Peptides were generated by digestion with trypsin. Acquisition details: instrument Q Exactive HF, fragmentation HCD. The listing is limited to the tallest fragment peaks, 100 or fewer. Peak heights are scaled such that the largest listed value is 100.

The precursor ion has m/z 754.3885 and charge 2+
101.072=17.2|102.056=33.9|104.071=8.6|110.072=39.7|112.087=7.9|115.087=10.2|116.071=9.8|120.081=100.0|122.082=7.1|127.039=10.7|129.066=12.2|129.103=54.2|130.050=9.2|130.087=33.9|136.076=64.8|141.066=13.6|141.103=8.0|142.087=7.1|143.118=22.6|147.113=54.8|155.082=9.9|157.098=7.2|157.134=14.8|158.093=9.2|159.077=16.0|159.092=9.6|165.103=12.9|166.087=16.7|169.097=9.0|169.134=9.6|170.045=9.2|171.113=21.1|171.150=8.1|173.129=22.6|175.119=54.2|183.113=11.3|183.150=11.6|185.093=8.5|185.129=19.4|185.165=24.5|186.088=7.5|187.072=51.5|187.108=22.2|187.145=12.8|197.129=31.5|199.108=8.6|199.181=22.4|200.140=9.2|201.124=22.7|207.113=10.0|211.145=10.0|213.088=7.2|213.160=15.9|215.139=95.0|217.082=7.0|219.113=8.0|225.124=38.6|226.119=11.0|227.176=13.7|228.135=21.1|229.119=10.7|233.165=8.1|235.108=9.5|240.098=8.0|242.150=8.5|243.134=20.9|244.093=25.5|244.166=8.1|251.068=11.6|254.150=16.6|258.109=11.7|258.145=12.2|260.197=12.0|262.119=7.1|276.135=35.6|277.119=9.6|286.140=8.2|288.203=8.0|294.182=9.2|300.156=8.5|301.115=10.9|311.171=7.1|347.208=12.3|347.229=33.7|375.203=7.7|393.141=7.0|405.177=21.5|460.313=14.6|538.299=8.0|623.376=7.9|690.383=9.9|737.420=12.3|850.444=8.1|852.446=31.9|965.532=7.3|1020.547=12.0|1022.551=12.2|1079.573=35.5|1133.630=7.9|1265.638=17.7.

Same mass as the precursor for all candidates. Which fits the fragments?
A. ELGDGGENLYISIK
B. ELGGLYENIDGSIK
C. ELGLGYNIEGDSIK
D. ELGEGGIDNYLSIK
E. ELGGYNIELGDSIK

ELGEGGIDNYLSIK, labeled D. b and y ions matched to peaks: 8 for A, 6 for B, 6 for C, 13 for D and 6 for E.

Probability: 99%
Interpreted peaks:
a1 102.06
y1-H2O 129.10
y1-NH3 130.09
immonium Y 136.08
y1 147.11
a2 215.14
b2-H2O 225.12
internal GGI 228.14
b2 243.13
internal GEG 244.09
y2 260.20
internal GID 286.14
b3 300.16
internal GEGG 301.12
y3 347.23
internal DNY 393.14
y4 460.31
y5 623.38
y6 737.42
y7 852.45
y8 965.53
y9 1022.55
y10 1079.57
y12 1265.64